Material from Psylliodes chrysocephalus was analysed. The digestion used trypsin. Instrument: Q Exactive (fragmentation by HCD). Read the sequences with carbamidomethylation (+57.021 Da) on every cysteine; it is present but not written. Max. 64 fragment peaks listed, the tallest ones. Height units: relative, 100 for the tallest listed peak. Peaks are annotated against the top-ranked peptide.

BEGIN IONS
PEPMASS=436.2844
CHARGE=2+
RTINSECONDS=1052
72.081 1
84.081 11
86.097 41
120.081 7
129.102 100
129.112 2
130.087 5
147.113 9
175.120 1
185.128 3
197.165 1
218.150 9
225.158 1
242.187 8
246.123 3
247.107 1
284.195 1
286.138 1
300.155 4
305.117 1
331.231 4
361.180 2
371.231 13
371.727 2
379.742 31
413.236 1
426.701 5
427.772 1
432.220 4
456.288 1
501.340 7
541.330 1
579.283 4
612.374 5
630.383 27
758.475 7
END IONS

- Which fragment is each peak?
  84.08,Imm-K-NH3
86.10,Imm-L/I
129.10,y1-H2O
130.09,y1-NH3
147.11,y1
185.13,internal LA
218.15,y2
225.16,b2-NH3
242.19,b2
284.20,internal GLL
300.16,internal EGL
331.23,y3
371.23,b3
379.74,y7++
413.24,internal EGLL
427.77,p-NH3++
501.34,y5
541.33,b5
612.37,y6-H2O
630.38,y6
758.48,y7

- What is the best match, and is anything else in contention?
  IKEGLLAK
ID confidence: very strong